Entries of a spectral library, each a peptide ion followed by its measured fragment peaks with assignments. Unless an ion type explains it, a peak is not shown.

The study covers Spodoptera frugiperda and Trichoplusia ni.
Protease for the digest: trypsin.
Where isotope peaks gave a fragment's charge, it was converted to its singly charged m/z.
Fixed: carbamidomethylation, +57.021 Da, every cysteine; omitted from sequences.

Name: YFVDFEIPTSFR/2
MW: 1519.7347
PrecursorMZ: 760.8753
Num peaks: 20
120.081 18 Imm-F
136.076 33 Imm-Y
175.120 3 y1
187.107 2 VD-CO internal
215.102 9 VD internal
235.107 3 SF internal
277.117 4 FE internal
283.144 73 a2
311.139 47 b2
362.171 10 FVD internal
392.146 7 DFE internal
410.209 3 b3
510.264 3 y4
590.296 10 y5-NH3
607.321 77 y5
720.405 36 y6
849.448 42 y7
996.512 28 y8
1111.544 100 y9
1210.613 81 y10
Estimated confidence: 0.99